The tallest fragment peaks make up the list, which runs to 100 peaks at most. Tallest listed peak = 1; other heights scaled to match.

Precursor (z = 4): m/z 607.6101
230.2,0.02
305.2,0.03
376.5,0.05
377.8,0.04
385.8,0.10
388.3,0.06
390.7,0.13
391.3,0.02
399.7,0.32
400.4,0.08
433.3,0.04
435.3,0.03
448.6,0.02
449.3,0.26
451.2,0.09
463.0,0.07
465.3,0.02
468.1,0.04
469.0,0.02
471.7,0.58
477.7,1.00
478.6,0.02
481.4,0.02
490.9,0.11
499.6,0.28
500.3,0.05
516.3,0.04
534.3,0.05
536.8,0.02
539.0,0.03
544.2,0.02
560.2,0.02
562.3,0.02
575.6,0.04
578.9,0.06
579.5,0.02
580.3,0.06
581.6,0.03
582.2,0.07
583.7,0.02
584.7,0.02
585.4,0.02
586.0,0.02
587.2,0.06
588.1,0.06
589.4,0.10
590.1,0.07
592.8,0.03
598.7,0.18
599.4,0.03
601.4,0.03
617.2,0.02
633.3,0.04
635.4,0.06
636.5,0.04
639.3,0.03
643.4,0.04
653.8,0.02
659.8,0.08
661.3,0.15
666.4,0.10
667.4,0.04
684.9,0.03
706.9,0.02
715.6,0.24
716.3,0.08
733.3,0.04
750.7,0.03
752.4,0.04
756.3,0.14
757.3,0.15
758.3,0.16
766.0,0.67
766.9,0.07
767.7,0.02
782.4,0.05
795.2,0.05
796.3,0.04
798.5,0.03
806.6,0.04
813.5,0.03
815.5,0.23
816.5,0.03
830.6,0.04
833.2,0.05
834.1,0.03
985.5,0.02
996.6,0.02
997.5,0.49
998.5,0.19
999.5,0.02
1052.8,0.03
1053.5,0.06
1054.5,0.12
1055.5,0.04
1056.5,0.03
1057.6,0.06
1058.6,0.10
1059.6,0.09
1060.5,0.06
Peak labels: 451.2 = y1 +K(+304.21); 666.4 = y3 +SQ; 813.5 = y4 +F; 997.5 = y6 +PS; 715.6 = y7^2 +K(+304.21); 766.0 = y8^2 +T; 815.5 = y9^2 +V; 560.2 = b3 +(+304.21)-APS; 661.3 = b4 +T; 798.5 = b5 +H; 399.7 = b5^2; 449.3 = b6^2 +V; 716.3 = b8^2 +TK(+304.21); 490.9 = b7-H2O^2; 477.7 = b8^3 or y7^3; 499.6 = b7^2 or y6^2; 667.4 = y3 13C
Rank 1: (+304.21)-APSTHVTK(+304.21)PSFSQK(+304.21)
How sure: almost certain
Formula: C91[13C]21H182N22[15N]6O30
Calculated monoisotopic mass: 2426.4103 Da
Precursor mass error: +0.4 ppm
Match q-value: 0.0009
Measured neutral mass: 2426.411 Da

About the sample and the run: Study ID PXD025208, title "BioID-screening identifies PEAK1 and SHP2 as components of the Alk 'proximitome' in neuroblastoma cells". Derived from Homo sapiens. Streptavidin pull-down of biotinylated proteins, on-bead LysC/trypsin digestion, TMTpro 16-plex labelling, high-pH reversed-phase fractionation into 5 fractions; nanoLC C18 on Orbitrap Fusion Lumos, SPS-MS3 reporter quantitation. Sample details: strain: neuroblastoma cell line expressing inducible ALK-BirA*; material: cells; extract: streptavidin pull-down of biotinylated proteins. Digestion: trypsin. Run on Orbitrap Fusion Lumos, fragmented with CID. Expect fragment mass errors of up to 0.5 m/z.